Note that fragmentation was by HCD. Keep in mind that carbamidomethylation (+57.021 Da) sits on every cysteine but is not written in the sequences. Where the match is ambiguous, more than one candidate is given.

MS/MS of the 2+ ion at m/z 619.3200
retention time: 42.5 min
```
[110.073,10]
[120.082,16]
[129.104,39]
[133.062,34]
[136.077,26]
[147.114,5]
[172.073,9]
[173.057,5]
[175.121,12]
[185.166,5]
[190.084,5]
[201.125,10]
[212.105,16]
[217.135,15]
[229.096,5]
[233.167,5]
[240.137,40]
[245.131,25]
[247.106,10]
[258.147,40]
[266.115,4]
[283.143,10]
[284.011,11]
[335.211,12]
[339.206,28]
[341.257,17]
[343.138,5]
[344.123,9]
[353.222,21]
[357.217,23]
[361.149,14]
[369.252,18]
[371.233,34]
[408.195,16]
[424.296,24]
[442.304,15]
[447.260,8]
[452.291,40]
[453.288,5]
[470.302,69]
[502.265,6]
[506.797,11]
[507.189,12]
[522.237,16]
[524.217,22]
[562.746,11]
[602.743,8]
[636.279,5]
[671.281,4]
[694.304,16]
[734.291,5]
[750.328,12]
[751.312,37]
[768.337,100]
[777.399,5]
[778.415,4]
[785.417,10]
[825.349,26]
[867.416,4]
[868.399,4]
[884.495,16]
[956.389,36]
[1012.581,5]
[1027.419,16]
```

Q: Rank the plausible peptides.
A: EKIVPFYNGGN, 0.99

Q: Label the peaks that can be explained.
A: 120.082 (imm F); 133.062 (y1); 136.077 (imm Y); 172.073 (y2-H2O); 173.057 (y2-NH3); 190.084 (y2); 217.135 (internal-PF-CO); 229.096 (y3-H2O); 240.137 (b2-H2O); 245.131 (internal-PF); 247.106 (y3); 258.147 (b2); 341.257 (internal-KIV); 343.138 (y4-H2O); 344.123 (y4-NH3); 353.222 (b3-H2O); 361.149 (y4); 371.233 (b3); 408.195 (internal-PFY); 442.304 (a4); 452.291 (b4-H2O); 470.302 (b4); 507.189 (y5-NH3); 522.237 (internal-PFYN); 524.217 (y5); 671.281 (y6); 751.312 (y7-NH3); 768.337 (y7); 867.416 (y8)

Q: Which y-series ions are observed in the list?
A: y1, y2, y3, y4, y5, y6, y7 and y8.